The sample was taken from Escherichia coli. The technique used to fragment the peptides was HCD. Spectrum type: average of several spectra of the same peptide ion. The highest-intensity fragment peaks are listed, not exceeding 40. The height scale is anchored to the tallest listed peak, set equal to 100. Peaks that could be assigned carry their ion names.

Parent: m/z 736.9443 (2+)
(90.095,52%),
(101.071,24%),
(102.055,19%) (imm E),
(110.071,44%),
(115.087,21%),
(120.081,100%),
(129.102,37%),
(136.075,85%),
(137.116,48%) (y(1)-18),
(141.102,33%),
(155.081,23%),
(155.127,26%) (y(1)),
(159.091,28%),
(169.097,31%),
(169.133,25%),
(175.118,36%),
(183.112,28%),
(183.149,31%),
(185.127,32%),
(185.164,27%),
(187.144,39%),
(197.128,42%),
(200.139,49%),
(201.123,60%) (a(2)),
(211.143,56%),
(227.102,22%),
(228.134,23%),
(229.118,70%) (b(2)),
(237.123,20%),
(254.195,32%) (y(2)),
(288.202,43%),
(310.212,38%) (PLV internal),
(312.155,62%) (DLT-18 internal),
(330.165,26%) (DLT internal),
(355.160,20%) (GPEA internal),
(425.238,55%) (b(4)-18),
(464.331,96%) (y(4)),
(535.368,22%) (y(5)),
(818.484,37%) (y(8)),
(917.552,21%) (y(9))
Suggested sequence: IDLTIVGPEAPLVK(+8.01) 0.95
Modifications: a heavy SILAC label on K14
Chemical formula: C62[13C]6H117N13[15N]2O20
Calculated mass: 1471.8741 Da
Intensity explained: 40%
Backbone bonds with an ion: 7 of 13
Protein: Phosphoribosylamine--glycine ligase (purD, P15640)
Location: 65-78
Organism: Escherichia coli
Order taken from the database: I1-D2, L3-I5, G7-E9, P11-L12